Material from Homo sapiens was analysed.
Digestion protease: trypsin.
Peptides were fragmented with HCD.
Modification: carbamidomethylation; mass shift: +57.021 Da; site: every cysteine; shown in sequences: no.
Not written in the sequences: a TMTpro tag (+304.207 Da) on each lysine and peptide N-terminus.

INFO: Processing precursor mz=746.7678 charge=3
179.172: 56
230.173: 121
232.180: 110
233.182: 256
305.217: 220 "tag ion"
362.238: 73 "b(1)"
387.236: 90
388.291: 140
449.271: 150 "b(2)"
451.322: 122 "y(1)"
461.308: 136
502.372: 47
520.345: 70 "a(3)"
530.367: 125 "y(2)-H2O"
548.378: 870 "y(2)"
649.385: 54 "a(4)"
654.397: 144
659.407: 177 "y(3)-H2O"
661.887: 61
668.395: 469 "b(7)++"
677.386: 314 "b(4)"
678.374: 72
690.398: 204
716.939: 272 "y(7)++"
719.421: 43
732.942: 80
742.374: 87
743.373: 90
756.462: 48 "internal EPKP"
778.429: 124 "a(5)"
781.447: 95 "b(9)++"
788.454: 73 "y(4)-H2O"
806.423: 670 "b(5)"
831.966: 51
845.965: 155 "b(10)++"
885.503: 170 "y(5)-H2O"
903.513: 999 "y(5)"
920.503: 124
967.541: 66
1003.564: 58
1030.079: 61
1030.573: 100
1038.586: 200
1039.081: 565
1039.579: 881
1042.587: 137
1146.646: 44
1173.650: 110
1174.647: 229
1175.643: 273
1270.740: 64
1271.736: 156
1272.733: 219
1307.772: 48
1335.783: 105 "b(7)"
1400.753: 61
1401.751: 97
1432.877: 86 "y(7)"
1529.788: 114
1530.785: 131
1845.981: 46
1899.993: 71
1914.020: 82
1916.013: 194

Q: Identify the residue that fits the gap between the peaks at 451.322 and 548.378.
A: The observed gap, 97.056, agrees with the residue mass of proline (P), 97.053.

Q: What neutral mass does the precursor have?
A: The expression (m/z − 1.00728) × 3 evaluates to 2237.282 Da.

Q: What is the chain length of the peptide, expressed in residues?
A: Its length is 12 residues.

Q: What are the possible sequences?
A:
#1 GSVEEPKPEEPK (99%)

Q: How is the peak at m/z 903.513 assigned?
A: At m/z 903.513 the ion is y(5), which denotes the last 5 residues (PEEPK), charge 1+.

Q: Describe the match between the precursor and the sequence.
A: Since the calculated m/z is 746.7648, the error works out to +4.0 ppm.

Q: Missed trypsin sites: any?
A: Count: 0.

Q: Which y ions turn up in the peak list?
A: y1, y2, y5 and y7.